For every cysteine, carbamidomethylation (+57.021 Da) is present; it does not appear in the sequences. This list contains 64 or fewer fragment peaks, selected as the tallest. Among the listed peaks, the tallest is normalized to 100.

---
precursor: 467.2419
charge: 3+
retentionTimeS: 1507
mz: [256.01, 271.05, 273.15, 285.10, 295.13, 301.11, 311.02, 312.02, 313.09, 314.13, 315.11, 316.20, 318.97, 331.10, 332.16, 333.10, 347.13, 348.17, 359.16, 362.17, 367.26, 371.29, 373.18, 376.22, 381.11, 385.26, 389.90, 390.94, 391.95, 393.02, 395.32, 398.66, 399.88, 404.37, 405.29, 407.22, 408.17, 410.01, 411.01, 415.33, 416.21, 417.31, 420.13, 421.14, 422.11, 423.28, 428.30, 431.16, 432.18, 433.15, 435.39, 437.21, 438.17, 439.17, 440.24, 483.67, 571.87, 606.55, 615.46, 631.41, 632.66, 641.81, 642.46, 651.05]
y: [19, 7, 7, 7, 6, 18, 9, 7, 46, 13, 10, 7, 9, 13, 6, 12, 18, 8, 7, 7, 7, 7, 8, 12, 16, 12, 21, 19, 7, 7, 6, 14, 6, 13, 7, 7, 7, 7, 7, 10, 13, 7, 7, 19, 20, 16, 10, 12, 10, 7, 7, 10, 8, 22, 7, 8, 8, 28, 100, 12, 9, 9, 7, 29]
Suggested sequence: VASCHTLGGTGALR
Chance of being right: 99%
Modifications: only the fixed ones
Intensity explained: 22%
Backbone bonds with an ion: 6 of 13
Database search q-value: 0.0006
Measured neutral mass: 1398.704 Da
Order taken from the database: C4-L7, G8-T10, A12-R14
What each peak is:
359.16: y3
385.26: b7++
416.21: y4
571.87: y11++
615.46: y12++
631.41: y7
651.05: y13++

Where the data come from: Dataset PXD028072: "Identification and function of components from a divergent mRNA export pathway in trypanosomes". In terms of species, the sample is from Trypanosoma cruzi Dm28c. Sample details: strain: Dm28c; genotype: wild type. Digestion was done with trypsin. Instrument: LTQ Orbitrap XL ETD. Fragment masses are of low resolution, good to about 0.5 m/z.